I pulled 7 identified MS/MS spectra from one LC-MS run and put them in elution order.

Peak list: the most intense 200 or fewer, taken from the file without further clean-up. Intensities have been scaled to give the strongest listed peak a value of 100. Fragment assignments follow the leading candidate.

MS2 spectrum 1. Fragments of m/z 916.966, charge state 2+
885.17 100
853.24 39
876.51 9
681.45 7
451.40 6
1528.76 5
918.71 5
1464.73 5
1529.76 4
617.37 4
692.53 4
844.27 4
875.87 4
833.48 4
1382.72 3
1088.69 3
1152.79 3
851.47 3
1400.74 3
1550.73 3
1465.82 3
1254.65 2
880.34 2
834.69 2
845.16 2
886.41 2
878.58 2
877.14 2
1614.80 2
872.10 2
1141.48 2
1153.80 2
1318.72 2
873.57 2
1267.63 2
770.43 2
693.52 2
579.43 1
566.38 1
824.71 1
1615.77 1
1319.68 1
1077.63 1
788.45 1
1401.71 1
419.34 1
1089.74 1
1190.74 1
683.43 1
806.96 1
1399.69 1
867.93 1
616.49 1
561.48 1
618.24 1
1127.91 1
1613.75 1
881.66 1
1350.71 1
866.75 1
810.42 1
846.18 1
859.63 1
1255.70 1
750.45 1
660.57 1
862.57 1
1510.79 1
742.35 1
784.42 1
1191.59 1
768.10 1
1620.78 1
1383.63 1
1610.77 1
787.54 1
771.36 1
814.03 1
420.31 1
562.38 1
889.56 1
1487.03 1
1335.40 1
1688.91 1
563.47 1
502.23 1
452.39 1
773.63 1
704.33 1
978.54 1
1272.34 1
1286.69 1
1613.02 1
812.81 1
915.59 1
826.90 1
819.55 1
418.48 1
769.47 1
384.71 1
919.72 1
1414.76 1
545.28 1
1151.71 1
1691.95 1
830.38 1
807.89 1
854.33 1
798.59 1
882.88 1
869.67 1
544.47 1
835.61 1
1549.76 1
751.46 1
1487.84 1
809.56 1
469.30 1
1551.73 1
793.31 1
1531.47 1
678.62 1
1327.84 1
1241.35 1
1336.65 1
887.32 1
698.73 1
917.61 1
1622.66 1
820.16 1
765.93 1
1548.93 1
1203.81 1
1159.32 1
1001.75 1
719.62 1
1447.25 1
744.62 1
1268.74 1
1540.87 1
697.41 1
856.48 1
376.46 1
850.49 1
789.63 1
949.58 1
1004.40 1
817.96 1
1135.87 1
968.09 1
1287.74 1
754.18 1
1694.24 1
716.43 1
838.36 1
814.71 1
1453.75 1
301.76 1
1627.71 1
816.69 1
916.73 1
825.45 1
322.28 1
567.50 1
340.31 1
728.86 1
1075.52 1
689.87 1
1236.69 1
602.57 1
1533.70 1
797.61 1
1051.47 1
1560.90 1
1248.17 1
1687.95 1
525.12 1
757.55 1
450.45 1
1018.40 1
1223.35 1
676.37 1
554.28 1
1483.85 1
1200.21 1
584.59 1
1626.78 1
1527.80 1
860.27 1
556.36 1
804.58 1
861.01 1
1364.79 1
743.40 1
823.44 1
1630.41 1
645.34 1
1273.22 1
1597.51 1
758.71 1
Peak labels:
ion	m/z
y1	451.40
y3	692.53
y7	1152.79
b3	681.45
b8	1254.65
b9	1382.72
y1 M+1	452.39
y3 M+1	693.52
y7 M+1	1153.80
b8 M+1	1255.70
b9 M+1	1383.63
Interpretation: (+304.21)-NM(+15.99)DSM(+15.99)PELQK(+304.21) 0.90
Calculated monoisotopic mass: 1831.9269 Da
Bond coverage: 4 of 9
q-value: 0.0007
Residues whose order the peaks leave open: N1-D3, S4-E7

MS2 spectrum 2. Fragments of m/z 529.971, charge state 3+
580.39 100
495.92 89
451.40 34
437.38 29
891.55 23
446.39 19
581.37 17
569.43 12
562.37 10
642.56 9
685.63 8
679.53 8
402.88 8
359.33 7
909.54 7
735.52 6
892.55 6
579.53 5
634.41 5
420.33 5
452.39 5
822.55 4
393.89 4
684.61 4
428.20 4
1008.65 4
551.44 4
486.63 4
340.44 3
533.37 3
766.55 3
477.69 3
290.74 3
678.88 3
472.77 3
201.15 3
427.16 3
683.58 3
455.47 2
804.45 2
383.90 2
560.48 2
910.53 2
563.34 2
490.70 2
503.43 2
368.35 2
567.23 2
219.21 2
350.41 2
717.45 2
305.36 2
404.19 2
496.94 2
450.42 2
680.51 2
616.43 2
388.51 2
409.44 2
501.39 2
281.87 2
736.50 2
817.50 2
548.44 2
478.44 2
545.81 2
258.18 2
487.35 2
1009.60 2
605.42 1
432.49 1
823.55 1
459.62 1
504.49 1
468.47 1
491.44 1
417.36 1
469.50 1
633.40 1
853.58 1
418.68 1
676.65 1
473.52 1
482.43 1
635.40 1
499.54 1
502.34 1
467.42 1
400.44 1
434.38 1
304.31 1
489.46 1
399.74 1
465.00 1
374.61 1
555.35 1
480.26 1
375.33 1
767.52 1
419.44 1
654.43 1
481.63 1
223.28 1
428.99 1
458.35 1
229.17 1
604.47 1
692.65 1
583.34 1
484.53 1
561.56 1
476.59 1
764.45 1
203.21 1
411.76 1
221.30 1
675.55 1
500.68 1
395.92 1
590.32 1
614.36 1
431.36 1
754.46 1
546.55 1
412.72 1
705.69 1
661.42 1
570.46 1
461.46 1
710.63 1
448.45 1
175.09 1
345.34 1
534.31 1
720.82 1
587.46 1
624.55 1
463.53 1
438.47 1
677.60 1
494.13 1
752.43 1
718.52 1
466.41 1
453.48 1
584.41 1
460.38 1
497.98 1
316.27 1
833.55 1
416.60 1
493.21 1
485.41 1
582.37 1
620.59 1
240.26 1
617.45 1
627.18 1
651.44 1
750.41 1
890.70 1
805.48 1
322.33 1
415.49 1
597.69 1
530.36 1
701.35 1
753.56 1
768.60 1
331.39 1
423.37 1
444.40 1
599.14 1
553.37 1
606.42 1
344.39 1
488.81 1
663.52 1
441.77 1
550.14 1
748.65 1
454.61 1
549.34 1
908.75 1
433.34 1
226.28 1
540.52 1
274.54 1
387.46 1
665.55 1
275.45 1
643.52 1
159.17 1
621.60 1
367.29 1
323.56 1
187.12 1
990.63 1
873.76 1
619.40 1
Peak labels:
ion	m/z
y1	451.40
y2	580.39
y2(2+)	290.74
y3	679.53
y3(2+)	340.44
y4	766.55
y4(2+)	383.90
b1	420.33
b2	533.37
b3	634.41
b4	735.52
b4(2+)	368.35
b5	822.55
b6	909.54
b6(2+)	455.47
b7	1008.65
b8(2+)	569.43
y2-H2O	562.37
b4-H2O(2+)	359.33
b5-H2O(2+)	402.88
b6-H2O	891.55
b6-H2O(2+)	446.39
b7-H2O(2+)	495.92
y1 M+1	452.39
b2 M+1	534.31
y2-H2O M+1	563.34
y2 M+1	581.37
b3 M+1	635.40
y3 M+1	680.51
b4 M+1	736.50
y4 M+1	767.52
b5 M+1	823.55
b6-H2O M+1	892.55
b6 M+1	910.53
b7 M+1	1009.60
Interpretation: (+304.21)-DLTTSSVEK(+304.21) 0.99
Calculated monoisotopic mass: 1586.8977 Da
Bond coverage: 8 of 8
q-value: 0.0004
Residues whose order the peaks leave open: none

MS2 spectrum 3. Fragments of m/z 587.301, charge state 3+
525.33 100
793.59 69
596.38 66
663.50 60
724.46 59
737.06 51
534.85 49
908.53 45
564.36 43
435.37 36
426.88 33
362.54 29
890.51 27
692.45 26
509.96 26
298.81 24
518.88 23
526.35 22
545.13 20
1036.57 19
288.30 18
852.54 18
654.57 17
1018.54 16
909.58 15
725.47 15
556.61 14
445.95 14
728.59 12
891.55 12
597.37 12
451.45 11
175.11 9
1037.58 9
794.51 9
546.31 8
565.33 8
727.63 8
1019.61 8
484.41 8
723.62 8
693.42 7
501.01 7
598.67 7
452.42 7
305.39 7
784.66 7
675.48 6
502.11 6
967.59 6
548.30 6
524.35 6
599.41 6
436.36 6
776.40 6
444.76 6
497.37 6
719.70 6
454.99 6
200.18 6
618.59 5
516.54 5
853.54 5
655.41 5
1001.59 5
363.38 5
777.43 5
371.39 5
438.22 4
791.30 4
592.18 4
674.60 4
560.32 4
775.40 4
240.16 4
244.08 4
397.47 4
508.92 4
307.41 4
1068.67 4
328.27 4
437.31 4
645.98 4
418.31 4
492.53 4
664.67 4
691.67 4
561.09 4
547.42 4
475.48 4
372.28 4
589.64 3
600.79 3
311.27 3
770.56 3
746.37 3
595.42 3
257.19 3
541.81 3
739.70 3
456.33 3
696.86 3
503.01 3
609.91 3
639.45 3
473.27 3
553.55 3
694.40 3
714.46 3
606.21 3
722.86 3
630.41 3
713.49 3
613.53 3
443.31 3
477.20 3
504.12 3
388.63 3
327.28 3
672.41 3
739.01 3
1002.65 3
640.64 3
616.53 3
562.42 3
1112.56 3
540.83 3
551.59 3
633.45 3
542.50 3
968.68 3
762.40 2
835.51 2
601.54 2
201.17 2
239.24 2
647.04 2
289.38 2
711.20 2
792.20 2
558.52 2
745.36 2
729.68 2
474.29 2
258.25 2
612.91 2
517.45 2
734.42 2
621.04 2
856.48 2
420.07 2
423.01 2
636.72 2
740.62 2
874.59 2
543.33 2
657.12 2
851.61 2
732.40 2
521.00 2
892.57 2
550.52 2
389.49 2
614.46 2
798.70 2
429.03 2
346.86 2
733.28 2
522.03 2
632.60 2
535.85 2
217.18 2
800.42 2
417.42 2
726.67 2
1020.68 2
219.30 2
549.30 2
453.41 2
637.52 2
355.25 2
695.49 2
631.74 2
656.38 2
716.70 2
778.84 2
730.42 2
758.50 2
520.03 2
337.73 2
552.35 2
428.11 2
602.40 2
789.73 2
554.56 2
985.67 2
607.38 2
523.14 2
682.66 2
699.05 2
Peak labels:
ion	m/z
y1	175.11
y2	288.30
y3	435.37
y4	564.36
y5	692.45
y7	908.53
y8	1036.57
y8(2+)	518.88
b2	525.33
b3	596.38
b3(2+)	298.81
b4	724.46
b5	852.54
b5(2+)	426.88
b6	967.59
b7	1068.67
b7(2+)	534.85
b9(2+)	663.50
b10(2+)	737.06
y7-H2O	890.51
y7-H2O(2+)	445.95
y8-H2O	1018.54
y8-H2O(2+)	509.96
b9-H2O(2+)	654.57
b11(2+) or y6	793.59
y3 M+1	436.36
b2 M+1	526.35
y4 M+1	565.33
b3 M+1	597.37
y5 M+1	693.42
b4 M+1	725.47
b5 M+1	853.54
y7-H2O M+1	891.55
y7 M+1	909.58
b6 M+1	968.68
y8-H2O M+1	1019.61
y8 M+1	1037.58
Interpretation: (+304.21)-GYAQQDTQEFLR 0.99
Calculated monoisotopic mass: 1758.8844 Da
Bond coverage: 10 of 11
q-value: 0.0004
Residues whose order the peaks leave open: G1-Y2

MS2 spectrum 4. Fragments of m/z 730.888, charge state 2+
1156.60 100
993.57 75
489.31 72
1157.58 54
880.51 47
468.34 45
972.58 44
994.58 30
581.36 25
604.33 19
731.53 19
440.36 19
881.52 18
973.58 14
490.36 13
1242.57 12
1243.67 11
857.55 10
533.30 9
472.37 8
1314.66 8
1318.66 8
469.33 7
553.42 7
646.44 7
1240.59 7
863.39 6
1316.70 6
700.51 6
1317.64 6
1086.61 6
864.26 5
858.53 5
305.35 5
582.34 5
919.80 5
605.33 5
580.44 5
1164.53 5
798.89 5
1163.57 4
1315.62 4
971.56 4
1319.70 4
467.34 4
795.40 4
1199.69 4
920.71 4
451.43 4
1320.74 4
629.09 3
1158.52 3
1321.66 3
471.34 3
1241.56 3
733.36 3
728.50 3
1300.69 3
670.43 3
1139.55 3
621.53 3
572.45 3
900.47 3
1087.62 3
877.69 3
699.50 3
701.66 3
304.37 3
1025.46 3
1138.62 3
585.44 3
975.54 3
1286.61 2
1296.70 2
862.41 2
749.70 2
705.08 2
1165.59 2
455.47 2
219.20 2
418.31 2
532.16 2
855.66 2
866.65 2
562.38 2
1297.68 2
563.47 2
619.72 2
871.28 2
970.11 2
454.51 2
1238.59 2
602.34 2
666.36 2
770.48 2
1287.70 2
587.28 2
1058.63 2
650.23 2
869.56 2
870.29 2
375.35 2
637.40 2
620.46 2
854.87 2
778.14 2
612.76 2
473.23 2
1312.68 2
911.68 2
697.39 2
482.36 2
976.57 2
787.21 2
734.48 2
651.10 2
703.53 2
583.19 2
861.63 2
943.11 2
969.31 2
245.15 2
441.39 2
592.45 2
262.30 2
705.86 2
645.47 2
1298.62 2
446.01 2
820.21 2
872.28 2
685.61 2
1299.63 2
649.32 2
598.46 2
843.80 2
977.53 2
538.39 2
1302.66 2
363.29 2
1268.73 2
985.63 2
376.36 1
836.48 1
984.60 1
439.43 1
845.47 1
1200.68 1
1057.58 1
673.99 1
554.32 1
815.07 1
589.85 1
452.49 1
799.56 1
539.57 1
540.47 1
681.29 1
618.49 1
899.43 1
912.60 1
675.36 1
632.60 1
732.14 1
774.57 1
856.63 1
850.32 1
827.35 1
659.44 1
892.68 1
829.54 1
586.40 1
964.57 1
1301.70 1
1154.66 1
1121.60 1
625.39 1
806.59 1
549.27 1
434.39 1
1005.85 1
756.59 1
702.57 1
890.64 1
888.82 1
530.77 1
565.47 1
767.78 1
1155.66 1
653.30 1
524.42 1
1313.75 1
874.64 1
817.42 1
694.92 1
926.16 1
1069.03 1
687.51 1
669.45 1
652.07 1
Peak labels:
ion	m/z
y3	375.35
y4	489.31
y5	604.33
y6	733.36
y7	880.51
y8	993.57
b1	468.34
b2	581.36
b3	728.50
b4	857.55
b5	972.58
b6	1086.61
b7	1199.69
y4-H2O	471.34
y5-NH3	587.28
y8-H2O	975.54
a1	440.36
a2	553.42
a3	700.51
a6	1058.63
b1 M+1	469.33
y4 M+1	490.36
b2 M+1	582.34
y5 M+1	605.33
y6 M+1	734.48
b4 M+1	858.53
y7 M+1	881.52
b5 M+1	973.58
y8 M+1	994.58
b6 M+1	1087.62
b7 M+1	1200.68
Interpretation: (+304.21)-YLFEDNLSR 0.99
Calculated monoisotopic mass: 1459.7614 Da
Bond coverage: 7 of 8
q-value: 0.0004
Residues whose order the peaks leave open: S8-R9

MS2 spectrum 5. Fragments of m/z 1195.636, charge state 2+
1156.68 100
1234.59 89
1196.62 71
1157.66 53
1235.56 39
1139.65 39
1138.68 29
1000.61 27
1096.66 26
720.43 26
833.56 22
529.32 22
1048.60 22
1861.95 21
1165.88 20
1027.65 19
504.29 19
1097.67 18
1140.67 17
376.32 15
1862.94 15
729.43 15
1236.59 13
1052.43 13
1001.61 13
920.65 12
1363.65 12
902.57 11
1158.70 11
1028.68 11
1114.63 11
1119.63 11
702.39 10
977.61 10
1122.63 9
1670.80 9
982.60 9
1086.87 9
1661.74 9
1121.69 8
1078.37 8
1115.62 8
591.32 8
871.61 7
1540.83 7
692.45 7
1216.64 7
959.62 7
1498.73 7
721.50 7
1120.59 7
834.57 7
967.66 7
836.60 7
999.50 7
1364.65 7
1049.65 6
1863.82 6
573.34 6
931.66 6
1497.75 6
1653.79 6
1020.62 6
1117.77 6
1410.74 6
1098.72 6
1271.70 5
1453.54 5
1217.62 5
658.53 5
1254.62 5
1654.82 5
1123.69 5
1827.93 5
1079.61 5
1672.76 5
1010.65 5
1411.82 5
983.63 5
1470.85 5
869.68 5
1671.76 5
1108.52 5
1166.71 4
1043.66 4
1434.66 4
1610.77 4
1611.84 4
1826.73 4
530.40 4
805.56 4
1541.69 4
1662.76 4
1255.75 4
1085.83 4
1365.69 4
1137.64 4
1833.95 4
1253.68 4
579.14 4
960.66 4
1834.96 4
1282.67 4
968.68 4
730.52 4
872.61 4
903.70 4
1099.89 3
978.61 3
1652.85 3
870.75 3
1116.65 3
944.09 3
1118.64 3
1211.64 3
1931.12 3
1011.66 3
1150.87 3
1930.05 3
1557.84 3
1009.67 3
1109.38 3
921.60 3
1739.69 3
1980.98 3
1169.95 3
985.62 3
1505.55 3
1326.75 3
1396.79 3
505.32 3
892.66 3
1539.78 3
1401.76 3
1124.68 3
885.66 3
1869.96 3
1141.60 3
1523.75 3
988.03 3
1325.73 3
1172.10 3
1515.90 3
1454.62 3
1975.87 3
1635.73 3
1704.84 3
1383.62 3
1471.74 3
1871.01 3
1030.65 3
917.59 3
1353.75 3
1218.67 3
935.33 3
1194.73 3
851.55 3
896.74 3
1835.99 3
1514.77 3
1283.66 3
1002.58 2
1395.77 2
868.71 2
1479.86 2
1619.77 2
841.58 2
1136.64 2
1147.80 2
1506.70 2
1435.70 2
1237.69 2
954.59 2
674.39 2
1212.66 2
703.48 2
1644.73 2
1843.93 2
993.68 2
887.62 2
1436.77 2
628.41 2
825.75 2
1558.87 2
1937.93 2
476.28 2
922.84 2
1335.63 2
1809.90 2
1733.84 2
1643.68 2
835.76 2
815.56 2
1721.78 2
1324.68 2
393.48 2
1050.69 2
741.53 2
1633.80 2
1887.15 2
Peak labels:
ion	m/z
y4	529.32
y6	729.43
y9	1027.65
y10	1156.68
y11	1271.70
y14	1470.85
y15	1557.84
y16	1670.80
b1	376.32
b2	504.29
b3	591.32
b4	720.43
b5	833.56
b6	920.65
b7	977.61
b8	1048.60
b9	1119.63
b10	1234.59
b11	1363.65
b12	1434.66
b14	1661.74
b16	1861.95
y9-H2O	1009.67
y9-NH3	1010.65
y10-H2O	1138.68
y10-NH3	1139.65
y11-H2O	1253.68
y12-H2O	1324.68
y12-NH3	1325.73
y13-H2O	1395.77
y13-NH3	1396.79
y15-H2O	1539.78
y15-NH3	1540.83
y18-NH3	1869.96
b3-H2O	573.34
b4-H2O	702.39
b5-H2O	815.56
b6-H2O	902.57
b7-H2O	959.62
b8-H2O	1030.65
b10-H2O	1216.64
b16-H2O	1843.93
a4	692.45
a5	805.56
a8	1020.62
b2 M+1	505.32
y4 M+1	530.40
b4 M+1	721.50
y6 M+1	730.52
b5 M+1	834.57
b6-H2O M+1	903.70
b6 M+1	921.60
b7 M+1	978.61
y9-NH3 M+1	1011.66
y9 M+1	1028.68
b8 M+1	1049.65
b9 M+1	1120.59
y10-NH3 M+1	1140.67
y10 M+1	1157.66
b10 M+1	1235.56
b11 M+1	1364.65
b12 M+1	1435.70
y14 M+1	1471.74
y15-NH3 M+1	1541.69
y15 M+1	1558.87
b14 M+1	1662.76
y16 M+1	1671.76
b16 M+1	1862.94
y18-NH3 M+1	1871.01
Interpretation: (+304.21)-AQSELSGAADEAARAEIQIR 0.99
Calculated monoisotopic mass: 2389.2504 Da
Bond coverage: 14 of 19
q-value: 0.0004
Residues whose order the peaks leave open: A13-R14, A15-E16, I17-R20

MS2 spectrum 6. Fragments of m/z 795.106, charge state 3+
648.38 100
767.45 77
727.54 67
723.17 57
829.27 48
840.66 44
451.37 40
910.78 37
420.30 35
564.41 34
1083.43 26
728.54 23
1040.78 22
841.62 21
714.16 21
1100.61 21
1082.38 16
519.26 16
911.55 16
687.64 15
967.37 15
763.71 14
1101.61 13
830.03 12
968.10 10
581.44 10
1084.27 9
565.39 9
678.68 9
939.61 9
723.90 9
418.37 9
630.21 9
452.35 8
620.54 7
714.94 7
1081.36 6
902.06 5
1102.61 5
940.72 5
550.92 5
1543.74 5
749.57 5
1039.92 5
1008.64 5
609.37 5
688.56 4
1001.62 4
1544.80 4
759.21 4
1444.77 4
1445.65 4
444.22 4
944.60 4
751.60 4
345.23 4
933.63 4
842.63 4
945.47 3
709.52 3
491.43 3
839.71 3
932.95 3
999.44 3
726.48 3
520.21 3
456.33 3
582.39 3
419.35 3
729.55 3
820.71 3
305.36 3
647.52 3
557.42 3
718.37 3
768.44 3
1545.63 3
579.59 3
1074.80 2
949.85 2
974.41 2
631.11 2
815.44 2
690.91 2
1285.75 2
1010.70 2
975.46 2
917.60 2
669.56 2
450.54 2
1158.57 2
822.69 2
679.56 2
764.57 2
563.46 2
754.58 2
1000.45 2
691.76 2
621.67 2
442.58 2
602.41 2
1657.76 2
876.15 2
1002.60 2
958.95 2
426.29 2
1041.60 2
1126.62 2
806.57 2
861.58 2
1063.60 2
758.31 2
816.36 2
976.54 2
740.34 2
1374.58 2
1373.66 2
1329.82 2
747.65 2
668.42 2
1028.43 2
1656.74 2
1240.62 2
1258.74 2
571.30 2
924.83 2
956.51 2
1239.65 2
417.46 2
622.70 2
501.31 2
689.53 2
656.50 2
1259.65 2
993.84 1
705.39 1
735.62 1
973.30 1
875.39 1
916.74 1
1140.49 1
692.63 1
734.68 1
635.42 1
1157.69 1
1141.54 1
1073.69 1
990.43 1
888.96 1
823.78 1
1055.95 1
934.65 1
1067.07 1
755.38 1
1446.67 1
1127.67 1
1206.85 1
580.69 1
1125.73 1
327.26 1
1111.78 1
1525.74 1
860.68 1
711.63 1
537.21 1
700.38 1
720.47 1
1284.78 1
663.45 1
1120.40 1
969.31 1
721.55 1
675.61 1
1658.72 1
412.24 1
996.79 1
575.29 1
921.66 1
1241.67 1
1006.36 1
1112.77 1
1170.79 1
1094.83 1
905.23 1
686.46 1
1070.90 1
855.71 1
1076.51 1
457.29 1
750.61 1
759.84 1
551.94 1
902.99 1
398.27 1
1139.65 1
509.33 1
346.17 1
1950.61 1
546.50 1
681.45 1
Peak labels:
ion	m/z
y1	451.37
y2	564.41
y3	727.54
y4	840.66
y5	939.61
y6	1010.70
b1	418.37
b2	581.44
b4	815.44
b5	944.60
b6	1001.62
b7	1100.61
b9(2+)	630.21
b10(2+)	687.64
b11	1444.77
b11(2+)	723.17
b12	1543.74
b13(2+)	829.27
b14(2+)	910.78
b15(2+)	967.37
y3-H2O	709.52
b11-H2O(2+)	714.16
b12-H2O(2+)	763.71
b1 M+1	419.35
y1 M+1	452.35
y2 M+1	565.39
b2 M+1	582.39
y3 M+1	728.54
y4 M+1	841.62
y5 M+1	940.72
b6 M+1	1002.60
b7 M+1	1101.61
b11 M+1	1445.65
b12 M+1	1544.80
Interpretation: (+304.21)-LYSM(+15.99)EGVGTDAVIYLK(+304.21) 0.99
Calculated monoisotopic mass: 2382.2966 Da
Bond coverage: 13 of 15
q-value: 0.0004
Residues whose order the peaks leave open: S3-M4, G8-T9

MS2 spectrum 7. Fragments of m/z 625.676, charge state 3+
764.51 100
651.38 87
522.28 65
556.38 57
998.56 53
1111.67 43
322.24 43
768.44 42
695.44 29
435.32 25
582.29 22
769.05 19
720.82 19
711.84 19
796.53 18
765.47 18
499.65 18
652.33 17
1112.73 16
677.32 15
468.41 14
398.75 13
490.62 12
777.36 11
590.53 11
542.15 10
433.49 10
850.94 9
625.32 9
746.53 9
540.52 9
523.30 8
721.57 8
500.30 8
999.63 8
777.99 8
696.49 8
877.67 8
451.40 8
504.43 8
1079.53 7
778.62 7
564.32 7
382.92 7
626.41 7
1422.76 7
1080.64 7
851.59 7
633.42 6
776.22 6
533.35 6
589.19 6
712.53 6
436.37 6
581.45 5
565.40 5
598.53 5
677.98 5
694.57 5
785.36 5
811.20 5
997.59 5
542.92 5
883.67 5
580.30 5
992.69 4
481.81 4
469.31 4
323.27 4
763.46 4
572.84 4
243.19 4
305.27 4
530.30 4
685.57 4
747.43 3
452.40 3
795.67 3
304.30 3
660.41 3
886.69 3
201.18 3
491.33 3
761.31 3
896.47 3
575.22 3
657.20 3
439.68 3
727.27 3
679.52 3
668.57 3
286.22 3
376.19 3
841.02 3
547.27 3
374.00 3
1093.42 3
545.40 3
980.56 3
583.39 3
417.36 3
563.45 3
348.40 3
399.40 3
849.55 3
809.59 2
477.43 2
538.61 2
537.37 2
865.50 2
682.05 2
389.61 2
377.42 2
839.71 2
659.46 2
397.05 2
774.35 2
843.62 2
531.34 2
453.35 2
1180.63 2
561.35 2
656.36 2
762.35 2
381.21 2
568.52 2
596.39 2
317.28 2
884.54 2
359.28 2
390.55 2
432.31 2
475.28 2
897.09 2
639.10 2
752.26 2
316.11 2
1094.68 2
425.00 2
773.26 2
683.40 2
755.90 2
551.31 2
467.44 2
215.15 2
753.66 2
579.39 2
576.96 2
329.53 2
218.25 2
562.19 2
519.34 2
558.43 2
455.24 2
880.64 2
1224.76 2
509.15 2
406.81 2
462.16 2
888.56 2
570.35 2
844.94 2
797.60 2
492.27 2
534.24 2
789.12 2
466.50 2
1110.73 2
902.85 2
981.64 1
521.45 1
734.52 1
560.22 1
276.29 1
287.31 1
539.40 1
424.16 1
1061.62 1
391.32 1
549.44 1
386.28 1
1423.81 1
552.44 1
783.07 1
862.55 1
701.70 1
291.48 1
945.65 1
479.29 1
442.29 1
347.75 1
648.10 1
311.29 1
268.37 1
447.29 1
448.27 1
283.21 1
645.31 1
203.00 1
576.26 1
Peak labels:
ion	m/z
y2	322.24
y3	435.32
y4	522.28
y5	651.38
y6	764.51
y9	1079.53
y9(2+)	540.52
y10	1180.63
b1	468.41
b2	582.29
b3	695.44
b4	796.53
b4(2+)	398.75
b6	998.56
b6(2+)	499.65
b7	1111.67
b7(2+)	556.38
b9(2+)	677.32
b10(2+)	720.82
b11(2+)	777.36
b12(2+)	850.94
y3-H2O	417.36
y5-H2O	633.42
b2-H2O	564.32
b5-H2O	865.50
b6-H2O	980.56
b10-H2O(2+)	711.84
b11-H2O(2+)	768.44
y3 M+1	436.37
b1 M+1	469.31
y4 M+1	523.30
b2 M+1	583.39
y5 M+1	652.33
b3 M+1	696.49
y6 M+1	765.47
b4 M+1	797.60
b6-H2O M+1	981.64
b6 M+1	999.63
b7 M+1	1112.73
Interpretation: (+304.21)-YNLTSDIIESIFR 0.99
Calculated monoisotopic mass: 1874.0092 Da
Bond coverage: 11 of 12
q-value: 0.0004
Residues whose order the peaks leave open: S5-D6

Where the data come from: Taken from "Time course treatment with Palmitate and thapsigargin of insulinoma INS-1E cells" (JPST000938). The sample under study is from Rattus rattus. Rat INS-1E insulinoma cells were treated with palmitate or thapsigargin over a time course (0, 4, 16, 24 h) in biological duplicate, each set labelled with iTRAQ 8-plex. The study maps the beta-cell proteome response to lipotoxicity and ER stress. Enzymatic digestion was performed using trypsin. Fragmentation: CID; instrument: LTQ Orbitrap Velos. Low-resolution MS/MS; allow 0.5 m/z on fragment masses.